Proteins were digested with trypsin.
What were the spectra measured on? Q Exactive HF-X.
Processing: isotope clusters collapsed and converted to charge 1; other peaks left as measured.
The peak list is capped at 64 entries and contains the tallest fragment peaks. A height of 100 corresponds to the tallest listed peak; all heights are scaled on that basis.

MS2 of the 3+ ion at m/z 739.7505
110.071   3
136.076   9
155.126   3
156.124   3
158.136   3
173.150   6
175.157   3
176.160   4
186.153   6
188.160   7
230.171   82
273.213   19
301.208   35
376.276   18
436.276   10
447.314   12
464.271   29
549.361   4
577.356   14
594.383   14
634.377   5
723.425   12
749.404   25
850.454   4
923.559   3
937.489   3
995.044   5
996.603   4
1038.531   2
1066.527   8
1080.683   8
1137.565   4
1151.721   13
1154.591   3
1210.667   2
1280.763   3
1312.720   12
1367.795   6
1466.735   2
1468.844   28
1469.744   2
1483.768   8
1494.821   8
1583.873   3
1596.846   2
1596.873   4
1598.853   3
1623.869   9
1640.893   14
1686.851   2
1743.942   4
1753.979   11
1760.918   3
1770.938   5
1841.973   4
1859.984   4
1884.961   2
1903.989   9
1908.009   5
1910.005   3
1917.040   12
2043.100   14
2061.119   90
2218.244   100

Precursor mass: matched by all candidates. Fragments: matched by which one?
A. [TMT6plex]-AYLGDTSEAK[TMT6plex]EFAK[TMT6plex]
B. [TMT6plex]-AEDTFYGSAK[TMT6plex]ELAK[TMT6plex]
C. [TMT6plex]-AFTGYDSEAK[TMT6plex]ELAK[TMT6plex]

A. The matched b and y ions number 26 for A, 6 for B and 6 for C.

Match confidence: 99%
Labelled peaks: 376.276 = y1 | 447.314 = y2 | 594.383 = y3 | 723.425 = y4 | 1080.683 = y5 | 1151.721 = y6 | 1280.763 = y7 | 1367.795 = y8 | 1468.844 = y9 | 1583.873 = y10 | 1640.893 = y11 | 1753.979 = y12 | 1917.040 = y13 | 301.208 = b1 | 464.271 = b2 | 577.356 = b3 | 634.377 = b4 | 749.404 = b5 | 850.454 = b6 | 937.489 = b7 | 1066.527 = b8 | 1137.565 = b9 | 1494.821 = b10 | 1623.869 = b11 | 1770.938 = b12 | 1841.973 = b13 | 273.213 = a1 | 436.276 = a2 | 549.361 = a3 | 1038.531 = a8 | 136.076 = immonium Y | 230.171 = intact tag